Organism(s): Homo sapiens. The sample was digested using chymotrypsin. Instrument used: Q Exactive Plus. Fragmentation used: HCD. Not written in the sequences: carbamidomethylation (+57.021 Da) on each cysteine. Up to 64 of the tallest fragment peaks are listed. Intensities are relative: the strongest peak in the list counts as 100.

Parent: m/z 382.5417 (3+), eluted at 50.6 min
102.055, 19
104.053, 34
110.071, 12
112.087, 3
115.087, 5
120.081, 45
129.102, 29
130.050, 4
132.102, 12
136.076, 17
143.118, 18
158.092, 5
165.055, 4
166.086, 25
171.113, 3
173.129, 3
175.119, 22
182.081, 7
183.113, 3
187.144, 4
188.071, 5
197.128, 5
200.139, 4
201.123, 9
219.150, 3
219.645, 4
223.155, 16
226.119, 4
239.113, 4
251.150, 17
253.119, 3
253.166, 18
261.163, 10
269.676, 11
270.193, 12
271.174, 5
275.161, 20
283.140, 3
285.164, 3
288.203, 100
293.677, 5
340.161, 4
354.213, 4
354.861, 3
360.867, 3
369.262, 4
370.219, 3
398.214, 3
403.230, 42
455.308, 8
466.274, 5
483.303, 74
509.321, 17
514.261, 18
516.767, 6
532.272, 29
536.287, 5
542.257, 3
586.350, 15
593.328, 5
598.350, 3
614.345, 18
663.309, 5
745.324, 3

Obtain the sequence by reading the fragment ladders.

The precursor appears at m/z 382.5417 with charge 3+; its neutral mass is 1144.603 Da.

y series from the C-terminal end, starting value H2O + H+ (19.018):
y1 175.119: +156.101 = R
y2 288.203: +113.084 = L/I
y3 403.230: +115.027 = D
y4 532.272: +129.042 = E
y5 663.309: +131.037 = M
Gap between the last y ion and the whole peptide (MH+): 482.30 = a stretch of undetermined residues

b ions in order from the N-terminus, measured from a proton (1.007):
b2 270.193: +269.186 = a gap that may be L/I + R (this step gives no order)
b3 369.262: +99.069 = V
b4 483.303: +114.041 = N
b5 614.345: +131.042 = M

Putting the steps together: <269.186>VNMEDLR. This is not a full sequence. I and L are not distinguished.

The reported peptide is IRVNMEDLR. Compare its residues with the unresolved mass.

Gap 269.186 -> IR (269.185)
Calculated mass 1144.602 Da; observed 1144.603 Da.

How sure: very strong, 99%
Peak annotations: y1 at 175.12, y2 at 288.20, y3 at 403.23, y4 at 532.27, y5 at 663.31, y8^2 at 516.77, b2 at 270.19, b3 at 369.26, b4 at 483.30, b5 at 614.35, y1-NH3 at 158.09, y2-NH3 at 271.17, y4-H2O at 514.26, b2-NH3 at 253.17, b4-NH3 at 466.27, a4 at 455.31, a5 at 586.35, internal-RVN at 370.22, E immonium at 102.06, M immonium at 104.05, R-NH3 immonium at 112.09